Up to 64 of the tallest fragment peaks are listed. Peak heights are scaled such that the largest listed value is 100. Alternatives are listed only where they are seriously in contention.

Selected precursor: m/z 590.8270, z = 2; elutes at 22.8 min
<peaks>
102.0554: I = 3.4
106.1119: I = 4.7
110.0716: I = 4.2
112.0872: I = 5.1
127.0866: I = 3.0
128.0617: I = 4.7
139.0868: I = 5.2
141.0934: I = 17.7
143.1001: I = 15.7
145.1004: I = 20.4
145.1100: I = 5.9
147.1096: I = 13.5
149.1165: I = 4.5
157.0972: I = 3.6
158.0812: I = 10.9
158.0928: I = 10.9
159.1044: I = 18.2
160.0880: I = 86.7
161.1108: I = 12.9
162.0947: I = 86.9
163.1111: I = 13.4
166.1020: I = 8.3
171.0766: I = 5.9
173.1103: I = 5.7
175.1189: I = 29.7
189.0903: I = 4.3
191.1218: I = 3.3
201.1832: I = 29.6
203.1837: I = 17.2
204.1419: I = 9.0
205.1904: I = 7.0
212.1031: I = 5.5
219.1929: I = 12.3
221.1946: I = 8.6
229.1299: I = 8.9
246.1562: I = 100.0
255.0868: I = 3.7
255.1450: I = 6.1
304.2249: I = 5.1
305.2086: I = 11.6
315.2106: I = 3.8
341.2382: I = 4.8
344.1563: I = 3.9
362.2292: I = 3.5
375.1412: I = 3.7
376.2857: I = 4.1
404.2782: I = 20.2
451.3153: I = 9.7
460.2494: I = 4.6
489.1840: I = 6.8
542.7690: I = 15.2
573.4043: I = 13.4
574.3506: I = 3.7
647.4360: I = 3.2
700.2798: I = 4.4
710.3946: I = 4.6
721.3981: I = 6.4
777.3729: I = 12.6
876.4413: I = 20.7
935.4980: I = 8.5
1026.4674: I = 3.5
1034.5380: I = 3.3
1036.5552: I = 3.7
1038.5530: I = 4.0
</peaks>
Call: [iTRAQ8plex]-VSTEVDAR (confidence 98%)
Modifications: an iTRAQ 8-plex tag on the N-terminus | Theoretical neutral mass: 1179.6402 Da | Precursor mass error: -0.7 ppm | Explained intensity: 28% | Bond coverage: 4 of 7
Ions assigned:
  246.16 y2
  175.12 y1
  404.28 b1
  777.37 y7
  158.09 y1-NH3
  229.13 y2-NH3
  935.50 b6
  721.40 b4
  112.09 imm. R-NH3
  460.25 y4
  376.29 a1
  344.16 y3-NH3
  574.35 b3-H2O
  102.06 imm. E

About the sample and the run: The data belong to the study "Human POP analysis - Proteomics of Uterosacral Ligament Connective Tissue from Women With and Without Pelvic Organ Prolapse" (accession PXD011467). Organism(s): Homo sapiens. Sample details: material: uterosacral ligament connective tissue. Digestion: trypsin. What were the spectra measured on? Q Exactive.